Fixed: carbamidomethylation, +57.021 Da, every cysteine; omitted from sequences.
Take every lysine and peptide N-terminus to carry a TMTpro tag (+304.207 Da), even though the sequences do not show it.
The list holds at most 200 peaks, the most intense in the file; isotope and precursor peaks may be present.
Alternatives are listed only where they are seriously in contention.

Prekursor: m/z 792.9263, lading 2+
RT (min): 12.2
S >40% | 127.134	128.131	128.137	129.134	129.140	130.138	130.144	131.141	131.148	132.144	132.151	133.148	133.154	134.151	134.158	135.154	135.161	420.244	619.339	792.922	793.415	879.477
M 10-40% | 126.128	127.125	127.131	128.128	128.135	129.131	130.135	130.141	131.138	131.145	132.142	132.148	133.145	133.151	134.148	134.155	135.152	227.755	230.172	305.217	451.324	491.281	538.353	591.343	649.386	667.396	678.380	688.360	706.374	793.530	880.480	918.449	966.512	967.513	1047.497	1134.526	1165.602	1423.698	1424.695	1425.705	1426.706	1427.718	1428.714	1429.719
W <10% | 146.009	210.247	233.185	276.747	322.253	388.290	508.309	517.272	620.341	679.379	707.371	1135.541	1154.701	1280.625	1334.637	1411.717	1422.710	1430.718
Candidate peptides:
- DAQSPDESK, probability 90%
Calculated monoisotopic mass: 1583.8288 Da
Precursor mass error: +5.8 ppm
Protein match: Sister chromatid cohesion protein PDS5 homolog A (PDS5A, Q29RF7)
Position in protein: 1062-1070
Protein's organism: Homo sapiens
Explained peaks: 126.13 [reporter], 127.13 [reporter], 127.13 [reporter], 127.13 [reporter], 128.13 [reporter], 128.13 [reporter], 128.14 [reporter], 128.14 [reporter], 129.13 [reporter], 129.13 [reporter], 129.14 [reporter], 130.14 [reporter], 130.14 [reporter], 130.14 [reporter], 130.14 [reporter], 131.14 [reporter], 131.14 [reporter], 131.15 [reporter], 131.15 [reporter], 132.14 [reporter], 132.14 [reporter], 132.15 [reporter], 132.15 [reporter], 133.15 [reporter], 133.15 [reporter], 133.15 [reporter], 133.15 [reporter], 134.15 [reporter], 134.15 [reporter], 134.16 [reporter], 134.16 [reporter], 135.15 [reporter], 135.15 [reporter], 135.16 [reporter], 305.22 [whole tag], 420.24 [b1], 451.32 [y1], 491.28 [b2], 538.35 [y2], 591.34 [a3], 619.34 [b3], 620.34 [b3 isotope], 649.39 [y3-H2O], 667.40 [y3], 678.38 [a4], 679.38 [a4 isotope], 688.36 [b4-H2O], 706.37 [b4], 707.37 [b4 isotope], 792.92 [precursor++], 879.48 [y5], 880.48 [y5 isotope], 918.45 [b6], 966.51 [y6], 967.51 [y6 isotope], 1047.50 [b7], 1134.53 [b8], 1165.60 [y8]

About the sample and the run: The sample is from Homo sapiens. Recorded for this sample: material: cells. The peptides come from proteins digested with trypsin. Fragmentation | HCD.